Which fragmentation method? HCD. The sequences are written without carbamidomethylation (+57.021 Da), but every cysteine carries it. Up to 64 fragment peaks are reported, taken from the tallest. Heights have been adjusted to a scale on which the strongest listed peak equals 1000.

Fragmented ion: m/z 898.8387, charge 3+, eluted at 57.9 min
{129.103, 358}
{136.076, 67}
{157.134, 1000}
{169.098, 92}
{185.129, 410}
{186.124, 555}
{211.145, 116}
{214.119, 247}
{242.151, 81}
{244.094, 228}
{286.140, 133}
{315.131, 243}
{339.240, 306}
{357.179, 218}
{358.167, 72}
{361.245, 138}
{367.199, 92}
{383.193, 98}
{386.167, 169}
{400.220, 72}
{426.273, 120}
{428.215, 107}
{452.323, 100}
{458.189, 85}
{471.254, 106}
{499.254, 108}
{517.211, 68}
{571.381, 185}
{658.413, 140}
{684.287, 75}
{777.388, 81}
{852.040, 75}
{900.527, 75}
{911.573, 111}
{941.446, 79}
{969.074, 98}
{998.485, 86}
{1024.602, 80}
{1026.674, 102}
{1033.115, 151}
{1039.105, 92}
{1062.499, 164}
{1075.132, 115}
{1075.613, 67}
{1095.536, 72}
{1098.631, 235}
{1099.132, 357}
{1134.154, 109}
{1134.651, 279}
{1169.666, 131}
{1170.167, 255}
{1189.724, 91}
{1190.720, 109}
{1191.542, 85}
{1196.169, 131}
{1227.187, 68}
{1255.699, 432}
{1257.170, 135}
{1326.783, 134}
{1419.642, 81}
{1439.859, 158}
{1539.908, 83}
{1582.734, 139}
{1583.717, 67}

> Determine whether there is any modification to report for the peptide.
No modifications to list.

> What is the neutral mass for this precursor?
M = (m/z − 1.00728) × 3 = 2693.494 Da.

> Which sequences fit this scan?
- AIGDAAMQDGLLVLHYGLVVSPLKIT	99%

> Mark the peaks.
361.25 -> y3, 571.38 -> y5, 658.41 -> y6, 1026.67 -> y10, 1189.72 -> y11, 1326.78 -> y12, 1439.86 -> y13, 911.57 -> y17 2+, 969.07 -> y18 2+, 1033.12 -> y19 2+, 1098.63 -> y20 2+, 1134.15 -> y21 2+, 1169.67 -> y22 2+, 1227.19 -> y23 2+, 1255.70 -> y24 2+, 185.13 -> b2, 242.15 -> b3, 357.18 -> b4, 428.22 -> b5, 499.25 -> b6, 1024.60 -> y19-NH3 2+, 157.13 -> a2, 400.22 -> a5, 211.15 -> internal PL, 244.09 -> internal QD, 286.14 -> internal IGD, 315.13 -> internal GDAA, 339.24 -> internal PLK, 426.27 -> internal SPLK, 452.32 -> internal PLKI, 136.08 -> Imm-Y, 1099.13 -> y20 2+ 13C, 1134.65 -> y21 2+ 13C, 1170.17 -> y22 2+ 13C, 1190.72 -> y11 13C

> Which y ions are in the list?
y3, y5, y6, y10, y11, y12, y13, y17, y18, y19, y20, y21, y22, y23 and y24.